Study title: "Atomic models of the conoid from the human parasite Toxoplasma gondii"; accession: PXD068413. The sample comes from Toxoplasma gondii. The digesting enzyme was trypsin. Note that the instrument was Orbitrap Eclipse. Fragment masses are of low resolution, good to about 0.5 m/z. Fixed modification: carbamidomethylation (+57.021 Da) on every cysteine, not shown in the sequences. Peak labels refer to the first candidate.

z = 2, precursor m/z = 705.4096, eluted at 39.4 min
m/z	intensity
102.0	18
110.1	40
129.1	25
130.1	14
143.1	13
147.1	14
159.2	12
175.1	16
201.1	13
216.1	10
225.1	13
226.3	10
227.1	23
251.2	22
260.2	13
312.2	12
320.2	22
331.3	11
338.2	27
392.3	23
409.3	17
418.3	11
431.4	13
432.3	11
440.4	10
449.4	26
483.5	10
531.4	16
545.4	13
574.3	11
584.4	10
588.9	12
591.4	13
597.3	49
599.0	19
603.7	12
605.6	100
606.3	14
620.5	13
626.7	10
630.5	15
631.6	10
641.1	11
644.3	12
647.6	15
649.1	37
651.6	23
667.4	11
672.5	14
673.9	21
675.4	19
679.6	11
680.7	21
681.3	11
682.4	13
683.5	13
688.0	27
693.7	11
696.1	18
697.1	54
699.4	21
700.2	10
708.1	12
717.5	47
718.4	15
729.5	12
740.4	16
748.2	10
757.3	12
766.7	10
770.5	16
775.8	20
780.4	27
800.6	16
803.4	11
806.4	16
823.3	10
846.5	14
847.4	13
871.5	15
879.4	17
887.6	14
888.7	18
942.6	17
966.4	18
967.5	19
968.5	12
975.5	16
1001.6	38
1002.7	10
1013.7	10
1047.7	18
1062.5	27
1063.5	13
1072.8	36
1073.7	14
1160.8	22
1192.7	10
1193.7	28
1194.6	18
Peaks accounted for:
m/z 147.1: y1 +K
m/z 260.2: y2 +I
m/z 331.3: y3 +A
m/z 418.3: y4 +S
m/z 531.4: y5 +L
m/z 630.5: y6 +V
m/z 729.5: y7 +V
m/z 800.6: y8 +A
m/z 887.6: y9 +S
m/z 1001.6: y10 +N
m/z 1072.8: y11 +A
m/z 605.6: y12++ +H
m/z 649.1: y13++ +S
m/z 201.1: b2 +LS
m/z 338.2: b3 +H
m/z 409.3: b4 +A
m/z 681.3: b7 +NSA
m/z 780.4: b8 +V
m/z 879.4: b9 +V
m/z 129.1: y1-H2O
m/z 320.2: b3-H2O
m/z 975.5: b10-NH3
m/z 1062.5: b11-NH3
m/z 110.1: Imm-H
m/z 1002.7: y10 iso1
m/z 1063.5: b11-NH3 iso1
m/z 1073.7: y11 iso1
Call: LSHANSAVVLSAIK [99%]
Mods: none | Elemental formula: C62H108N18O19 | Calculated monoisotopic mass: 1408.8038 Da | Precursor mass error: +0.6 ppm | Matched intensity: 34% | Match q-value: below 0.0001 | From protein: AP complex subunit beta (TGME49_240870, S8GQ34) | Position in protein: 251-264